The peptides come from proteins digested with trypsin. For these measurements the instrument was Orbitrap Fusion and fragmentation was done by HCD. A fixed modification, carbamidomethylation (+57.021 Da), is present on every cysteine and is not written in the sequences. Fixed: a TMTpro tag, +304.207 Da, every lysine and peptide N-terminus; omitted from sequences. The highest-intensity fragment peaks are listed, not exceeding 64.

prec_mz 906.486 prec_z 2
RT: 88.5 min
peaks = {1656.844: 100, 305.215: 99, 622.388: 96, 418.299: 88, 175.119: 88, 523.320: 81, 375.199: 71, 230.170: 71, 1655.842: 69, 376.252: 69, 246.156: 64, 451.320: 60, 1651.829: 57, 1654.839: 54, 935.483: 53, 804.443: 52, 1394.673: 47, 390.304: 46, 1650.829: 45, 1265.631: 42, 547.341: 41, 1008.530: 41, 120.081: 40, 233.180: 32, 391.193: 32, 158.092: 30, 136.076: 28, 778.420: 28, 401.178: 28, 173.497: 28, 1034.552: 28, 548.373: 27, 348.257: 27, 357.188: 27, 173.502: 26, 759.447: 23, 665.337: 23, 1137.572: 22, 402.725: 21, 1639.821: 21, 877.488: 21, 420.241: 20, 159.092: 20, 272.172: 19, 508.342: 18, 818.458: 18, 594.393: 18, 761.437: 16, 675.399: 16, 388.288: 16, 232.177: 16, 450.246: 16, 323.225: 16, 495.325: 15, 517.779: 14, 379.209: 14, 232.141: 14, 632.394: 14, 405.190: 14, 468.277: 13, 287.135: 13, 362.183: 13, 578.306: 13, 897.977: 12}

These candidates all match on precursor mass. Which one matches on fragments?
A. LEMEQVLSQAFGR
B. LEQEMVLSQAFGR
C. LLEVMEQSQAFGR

B - LEQEMVLSQAFGR.

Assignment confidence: 0.99
Matched peaks: 120.081 [imm F] | 158.092 [y1-NH3] | 175.119 [y1] | 232.141 [y2] | 287.135 [internal SQA] | 305.215 [cleaved tag] | 362.183 [y3-NH3] | 379.209 [y3] | 390.304 [a1] | 418.299 [b1] | 450.246 [y4] | 547.341 [b2] | 578.306 [y5] | 665.337 [y6] | 675.399 [b3] | 778.420 [y7] | 804.443 [b4] | 877.488 [y8] | 897.977 [prec-NH3^2] | 935.483 [b5] | 1008.530 [y9] | 1034.552 [b6] | 1137.572 [y10] | 1265.631 [y11] | 1394.673 [y12]